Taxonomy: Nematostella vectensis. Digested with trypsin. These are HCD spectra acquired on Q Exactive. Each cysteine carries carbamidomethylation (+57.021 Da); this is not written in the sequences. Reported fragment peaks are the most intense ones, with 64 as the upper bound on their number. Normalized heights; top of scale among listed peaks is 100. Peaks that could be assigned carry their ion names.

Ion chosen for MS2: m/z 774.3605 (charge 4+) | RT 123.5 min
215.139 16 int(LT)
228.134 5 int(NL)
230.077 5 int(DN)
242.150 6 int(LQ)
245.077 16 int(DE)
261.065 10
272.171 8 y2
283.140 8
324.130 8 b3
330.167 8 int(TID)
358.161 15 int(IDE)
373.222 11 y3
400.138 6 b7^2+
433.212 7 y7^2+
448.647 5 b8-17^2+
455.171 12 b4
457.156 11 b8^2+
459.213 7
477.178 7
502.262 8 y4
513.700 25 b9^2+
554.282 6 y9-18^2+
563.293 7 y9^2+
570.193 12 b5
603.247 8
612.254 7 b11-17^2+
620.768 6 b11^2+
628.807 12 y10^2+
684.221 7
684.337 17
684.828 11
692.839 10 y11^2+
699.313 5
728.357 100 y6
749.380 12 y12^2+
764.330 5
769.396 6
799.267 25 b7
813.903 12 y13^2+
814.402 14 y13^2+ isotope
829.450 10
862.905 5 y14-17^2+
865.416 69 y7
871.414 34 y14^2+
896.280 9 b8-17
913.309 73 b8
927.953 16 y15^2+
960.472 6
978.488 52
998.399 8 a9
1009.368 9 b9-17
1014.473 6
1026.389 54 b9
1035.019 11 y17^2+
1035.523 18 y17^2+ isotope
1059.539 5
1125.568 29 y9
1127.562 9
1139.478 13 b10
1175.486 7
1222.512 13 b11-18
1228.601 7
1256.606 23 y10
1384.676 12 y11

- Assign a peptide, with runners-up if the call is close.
  HADMDNDNLLTIDELQMFIHPEETPR (99%)

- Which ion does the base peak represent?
  m/z: 728.357 | Ion: y6 | Description: the last 6 residues (PEETPR), charge 1+

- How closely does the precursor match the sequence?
  The calculated value is m/z 774.3616, and the resulting error is -1.4 ppm.